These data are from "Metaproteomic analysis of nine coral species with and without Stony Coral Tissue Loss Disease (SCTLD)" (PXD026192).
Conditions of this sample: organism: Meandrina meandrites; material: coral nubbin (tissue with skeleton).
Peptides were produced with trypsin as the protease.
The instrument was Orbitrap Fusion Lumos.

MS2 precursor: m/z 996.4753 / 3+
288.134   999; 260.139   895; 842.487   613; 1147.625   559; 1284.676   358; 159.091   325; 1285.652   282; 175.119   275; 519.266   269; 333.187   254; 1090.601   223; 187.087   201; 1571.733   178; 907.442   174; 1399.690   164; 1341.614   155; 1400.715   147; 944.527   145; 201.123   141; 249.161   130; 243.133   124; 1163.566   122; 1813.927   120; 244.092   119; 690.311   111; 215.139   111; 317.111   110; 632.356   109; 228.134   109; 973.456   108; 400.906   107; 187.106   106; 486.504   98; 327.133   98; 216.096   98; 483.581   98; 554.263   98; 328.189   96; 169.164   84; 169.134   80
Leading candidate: TWLENTSNDLNQGDDHGFTPLLWSAR [fairly high, 90%]
Molecular formula: C131H191N37O44
Calculated mass: 2986.3846 Da
Observed mass: 2986.404 Da
Fragment matches:
- y1, 175.119
- y3, 333.187
- y4, 519.266
- y4²⁺, 260.139
- y5, 632.356
- y7, 842.487
- y9, 1090.601
- y10, 1147.625
- y11, 1284.676
- y12, 1399.690
- y14, 1571.733
- y16²⁺, 907.442
- b2, 288.134
- y24-H2O²⁺, 1341.614
- int. LE-CO, 215.139
- int. NT, 216.096
- int. LN, 228.134
- int. LE, 243.133
- int. EN, 244.092
- int. SND, 317.111
- immonium W, 159.091